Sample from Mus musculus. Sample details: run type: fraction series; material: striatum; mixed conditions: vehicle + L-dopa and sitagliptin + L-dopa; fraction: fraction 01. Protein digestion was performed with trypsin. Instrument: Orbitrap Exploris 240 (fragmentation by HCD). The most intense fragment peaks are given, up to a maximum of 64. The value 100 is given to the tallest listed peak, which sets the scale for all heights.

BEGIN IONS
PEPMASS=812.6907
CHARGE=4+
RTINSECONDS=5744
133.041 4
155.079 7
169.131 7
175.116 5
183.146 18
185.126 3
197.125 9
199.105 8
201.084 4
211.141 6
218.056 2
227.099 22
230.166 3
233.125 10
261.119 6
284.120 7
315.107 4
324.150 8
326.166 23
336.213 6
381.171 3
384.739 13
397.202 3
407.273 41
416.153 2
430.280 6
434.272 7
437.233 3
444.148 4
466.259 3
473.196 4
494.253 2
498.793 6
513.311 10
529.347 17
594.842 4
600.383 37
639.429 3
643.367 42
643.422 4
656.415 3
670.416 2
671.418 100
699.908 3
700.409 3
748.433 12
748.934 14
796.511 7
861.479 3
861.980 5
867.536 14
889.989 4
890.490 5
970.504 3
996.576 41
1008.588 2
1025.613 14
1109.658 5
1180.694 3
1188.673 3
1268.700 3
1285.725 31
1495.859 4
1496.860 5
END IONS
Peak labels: 133.041 is imm. C(cam) | 155.079 is int. GP | 169.131 is int. PV-CO | 175.116 is y1 | 183.146 is int. PI-CO | 185.126 is int. IA | 197.125 is int. PV | 199.105 is int. PE-CO | 201.084 is int. AE | 211.141 is int. PI | 218.056 is int. C(+57.02)G | 227.099 is int. PE | 230.166 is intact tag | 233.125 is int. PY-CO | 261.119 is int. PY | 284.120 is int. GPE | 315.107 is int. C(+57.02)GP | 324.150 is int. PEP | 326.166 is int. PVE | 381.171 is int. GPEP | 397.202 is int. APVE | 407.273 is y5++ | 430.280 is b2 | 437.233 is int. PEPI | 444.148 is int. EC(+57.02)GP | 473.196 is int. PYPD | 494.253 is int. PDPAL | 513.311 is y7++ | 529.347 is b3 | 594.842 is y8++ | 600.383 is b4 | 639.429 is int. PALK(+229.16) | 643.367 is y9++ | 643.422 is a5 | 671.418 is b5 | 699.908 is y10++ | 700.409 is y10++ isotope | 748.433 is y11++ | 748.934 is y11++ isotope | 796.511 is y5-NH3 | 861.479 is y13++ | 861.980 is y13++ isotope | 867.536 is b7 | 889.989 is y14++ | 890.490 is y14++ isotope | 996.576 is b8 | 1008.588 is y7-NH3 | 1025.613 is y7 | 1109.658 is b9 | 1180.694 is b10 | 1188.673 is y8 | 1268.700 is y9-NH3 | 1285.725 is y9 | 1495.859 is y11 | 1496.860 is y11 isotope
Possible identities:
1. (+229.16)-SLVAAPVEIAEC(+57.02)GPEPIPYPDPALK(+229.16)R	0.99
Chemical formula: C142[13C]8H241N33[15N]2O42S
Matched intensity: 93%
Protein's organism: Mus musculus
Neutral mass: 3246.734 Da
Residues the ladder does not order: S1-L2, P6-V7, E11-C12, P14-E15, P20-D21, P22-K25